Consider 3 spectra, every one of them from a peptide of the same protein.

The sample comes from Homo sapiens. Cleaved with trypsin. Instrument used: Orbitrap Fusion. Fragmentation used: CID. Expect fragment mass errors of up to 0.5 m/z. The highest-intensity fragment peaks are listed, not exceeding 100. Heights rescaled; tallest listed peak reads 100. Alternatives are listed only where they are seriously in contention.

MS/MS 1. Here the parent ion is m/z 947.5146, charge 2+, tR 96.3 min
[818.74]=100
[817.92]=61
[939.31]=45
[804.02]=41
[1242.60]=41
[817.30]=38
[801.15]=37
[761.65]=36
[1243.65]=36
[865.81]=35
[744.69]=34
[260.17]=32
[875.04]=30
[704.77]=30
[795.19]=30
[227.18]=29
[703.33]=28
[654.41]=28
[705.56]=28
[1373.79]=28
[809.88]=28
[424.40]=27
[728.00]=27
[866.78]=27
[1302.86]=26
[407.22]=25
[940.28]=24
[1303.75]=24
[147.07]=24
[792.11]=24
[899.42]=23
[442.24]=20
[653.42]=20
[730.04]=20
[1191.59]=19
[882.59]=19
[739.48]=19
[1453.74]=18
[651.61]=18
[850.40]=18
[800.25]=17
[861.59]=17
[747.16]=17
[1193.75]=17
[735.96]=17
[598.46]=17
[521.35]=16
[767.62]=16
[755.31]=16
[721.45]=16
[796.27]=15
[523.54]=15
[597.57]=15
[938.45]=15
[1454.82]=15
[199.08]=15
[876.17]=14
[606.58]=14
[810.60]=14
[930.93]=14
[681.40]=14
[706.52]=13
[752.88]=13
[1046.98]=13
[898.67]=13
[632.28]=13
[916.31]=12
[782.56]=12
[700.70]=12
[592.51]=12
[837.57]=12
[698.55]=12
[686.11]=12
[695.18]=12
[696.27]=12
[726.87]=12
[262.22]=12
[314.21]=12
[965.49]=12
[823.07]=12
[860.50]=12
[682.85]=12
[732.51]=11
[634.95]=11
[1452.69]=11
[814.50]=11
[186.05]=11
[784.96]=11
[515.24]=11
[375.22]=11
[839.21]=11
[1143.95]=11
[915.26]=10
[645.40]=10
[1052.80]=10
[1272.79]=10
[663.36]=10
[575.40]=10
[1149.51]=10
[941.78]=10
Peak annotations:
ion	m/z
y1	147.07
y2	260.17
y3	407.22
y11	1242.60
y13	1452.69
y13^2	726.87
b2	227.18
b3	314.21
b4	442.24
b7	739.48
b12	1302.86
b13	1373.79
b14^2	744.69
b15^2	817.92
b7-18	721.45
b5-18 or y4	521.35
precursor-18^2	938.45
y11 13C	1243.65
b12 13C	1303.75
Sequences that fit:
1. LLSQPISQHGQLANFLQ: firm, 99%

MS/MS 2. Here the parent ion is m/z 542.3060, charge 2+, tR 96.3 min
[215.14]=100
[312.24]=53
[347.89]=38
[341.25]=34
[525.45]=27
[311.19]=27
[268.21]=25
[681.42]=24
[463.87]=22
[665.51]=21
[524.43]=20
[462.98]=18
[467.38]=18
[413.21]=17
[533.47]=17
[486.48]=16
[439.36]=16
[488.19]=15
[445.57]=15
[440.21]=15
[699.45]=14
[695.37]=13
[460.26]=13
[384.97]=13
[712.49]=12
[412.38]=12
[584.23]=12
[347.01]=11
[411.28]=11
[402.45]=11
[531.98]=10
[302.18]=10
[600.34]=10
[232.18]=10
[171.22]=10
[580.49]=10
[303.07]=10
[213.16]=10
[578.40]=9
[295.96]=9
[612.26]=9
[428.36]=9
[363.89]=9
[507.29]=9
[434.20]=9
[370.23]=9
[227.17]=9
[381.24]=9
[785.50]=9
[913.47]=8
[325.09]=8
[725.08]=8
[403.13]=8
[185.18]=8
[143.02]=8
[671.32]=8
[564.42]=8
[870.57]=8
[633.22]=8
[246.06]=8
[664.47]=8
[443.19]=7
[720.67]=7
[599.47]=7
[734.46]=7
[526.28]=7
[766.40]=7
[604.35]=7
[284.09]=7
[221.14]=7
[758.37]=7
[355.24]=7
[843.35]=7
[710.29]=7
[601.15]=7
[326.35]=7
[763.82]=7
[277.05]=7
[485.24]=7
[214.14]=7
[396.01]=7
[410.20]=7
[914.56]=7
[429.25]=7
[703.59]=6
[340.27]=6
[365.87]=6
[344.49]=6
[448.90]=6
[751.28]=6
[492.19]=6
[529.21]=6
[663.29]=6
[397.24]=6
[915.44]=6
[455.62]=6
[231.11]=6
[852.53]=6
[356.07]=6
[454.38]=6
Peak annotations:
ion	m/z
y2	215.14
y3	302.18
y5	488.19
y10	913.47
b2	171.22
b3	268.21
b4	381.24
b6	525.45
b8	695.37
b6-18	507.29
b7-18	578.40
a2	143.02
a5	410.20
precursor-18^2	533.47
b6 13C	526.28
Sequences that fit:
1. GLPLGSAVSSPV: firm, 99%

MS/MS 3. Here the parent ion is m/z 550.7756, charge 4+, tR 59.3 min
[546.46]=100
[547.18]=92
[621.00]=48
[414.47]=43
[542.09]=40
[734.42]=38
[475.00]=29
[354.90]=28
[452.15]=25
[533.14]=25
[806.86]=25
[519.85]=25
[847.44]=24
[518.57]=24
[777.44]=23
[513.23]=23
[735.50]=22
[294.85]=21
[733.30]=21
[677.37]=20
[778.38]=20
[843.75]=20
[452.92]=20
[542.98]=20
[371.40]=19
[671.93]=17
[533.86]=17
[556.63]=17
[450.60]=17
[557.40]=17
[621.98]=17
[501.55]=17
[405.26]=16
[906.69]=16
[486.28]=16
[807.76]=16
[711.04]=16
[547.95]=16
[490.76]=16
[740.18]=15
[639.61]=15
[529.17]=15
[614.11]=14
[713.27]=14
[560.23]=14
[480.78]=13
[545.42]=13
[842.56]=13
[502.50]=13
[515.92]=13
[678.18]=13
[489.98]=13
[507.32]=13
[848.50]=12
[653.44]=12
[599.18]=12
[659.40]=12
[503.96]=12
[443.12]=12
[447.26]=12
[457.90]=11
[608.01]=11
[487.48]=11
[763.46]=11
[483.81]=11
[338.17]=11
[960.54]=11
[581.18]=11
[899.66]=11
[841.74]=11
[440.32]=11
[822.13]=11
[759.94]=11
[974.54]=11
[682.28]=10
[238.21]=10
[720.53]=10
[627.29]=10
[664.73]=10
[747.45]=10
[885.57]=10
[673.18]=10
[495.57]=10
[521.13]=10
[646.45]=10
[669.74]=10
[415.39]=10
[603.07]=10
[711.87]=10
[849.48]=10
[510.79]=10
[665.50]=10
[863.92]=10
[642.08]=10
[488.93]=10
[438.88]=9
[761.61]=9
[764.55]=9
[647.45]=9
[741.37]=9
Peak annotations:
ion	m/z
y5	646.45
y6	733.30
y7	847.44
y8	960.54
y9^2	545.42
y12^2	763.46
y13^2	806.86
b8	974.54
b10^2	621.00
b10^3	414.47
b11^2	677.37
b12^2	734.42
b15^2	906.69
b3 or b6^2	338.17
precursor-18^4	546.46
y7 13C	848.50
Sequences that fit:
1. AHEHLSWLHEINSQELEK: firm, 99%

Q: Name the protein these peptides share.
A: Nuclear pore complex protein Nup133 (NUP133, Q8WUM0).

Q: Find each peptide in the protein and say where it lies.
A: GLPLGSAVSSPV (36-47), LLSQPISQHGQLANFLQ (914-930), AHEHLSWLHEINSQELEK (931-948).

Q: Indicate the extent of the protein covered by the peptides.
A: 47 of its 1156 residues (4%).